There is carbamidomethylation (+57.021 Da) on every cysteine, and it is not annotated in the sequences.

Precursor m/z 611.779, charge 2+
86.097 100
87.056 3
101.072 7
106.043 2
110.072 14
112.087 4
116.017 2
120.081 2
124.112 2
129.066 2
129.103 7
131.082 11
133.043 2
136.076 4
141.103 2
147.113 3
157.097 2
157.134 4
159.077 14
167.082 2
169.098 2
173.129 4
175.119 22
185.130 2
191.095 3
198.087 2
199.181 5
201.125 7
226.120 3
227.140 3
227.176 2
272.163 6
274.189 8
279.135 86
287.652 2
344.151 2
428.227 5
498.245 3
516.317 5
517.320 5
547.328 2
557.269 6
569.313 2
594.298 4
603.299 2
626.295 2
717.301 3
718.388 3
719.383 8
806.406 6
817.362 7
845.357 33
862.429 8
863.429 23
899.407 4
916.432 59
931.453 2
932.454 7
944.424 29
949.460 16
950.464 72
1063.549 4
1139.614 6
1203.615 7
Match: RVGDECQVPY
Chance of being right: 98%
PTMs: only the fixed ones | Chemical formula: C51H79N15O18S | Calculated monoisotopic mass: 1221.5448 Da | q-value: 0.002 | Neutral mass: 1221.543 Da | Peptide ends: one end was not made by the enzyme
Peaks accounted for:
86.097 100 unassigned
87.056 3 unassigned
101.072 7 imm. Q
106.043 2 unassigned
110.072 14 unassigned
112.087 4 imm. R-NH3
116.017 2 unassigned
120.081 2 unassigned
124.112 2 unassigned
129.066 2 unassigned
129.103 7 unassigned
131.082 11 unassigned
133.043 2 imm. C(cam)
136.076 4 imm. Y
141.103 2 unassigned
147.113 3 unassigned
157.097 2 unassigned
157.134 4 unassigned
159.077 14 unassigned
167.082 2 unassigned
169.098 2 unassigned
173.129 4 unassigned
175.119 22 unassigned
185.130 2 unassigned
191.095 3 unassigned
198.087 2 unassigned
199.181 5 unassigned
201.125 7 unassigned
226.120 3 unassigned
227.140 3 unassigned
227.176 2 unassigned
272.163 6 unassigned
274.189 8 unassigned
279.135 86 y2
287.652 2 unassigned
344.151 2 unassigned
428.227 5 b4
498.245 3 unassigned
516.317 5 unassigned
517.320 5 unassigned
547.328 2 unassigned
557.269 6 b5
569.313 2 unassigned
594.298 4 unassigned
603.299 2 unassigned
626.295 2 unassigned
717.301 3 b6
718.388 3 unassigned
719.383 8 unassigned
806.406 6 unassigned
817.362 7 a7
845.357 33 b7
862.429 8 unassigned
863.429 23 unassigned
899.407 4 unassigned
916.432 59 a8
931.453 2 unassigned
932.454 7 unassigned
944.424 29 b8
949.460 16 unassigned
950.464 72 unassigned
1063.549 4 unassigned
1139.614 6 unassigned
1203.615 7 unassigned

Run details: The biological material was derived from Streptomyces rimosus subsp. rimosus. Experimental condition: material: cells. The peptides result from digestion with trypsin. The mass spectrometer used for acquisition was Q Exactive HF. Processing: isotope clusters collapsed and converted to charge 1; other peaks left as measured.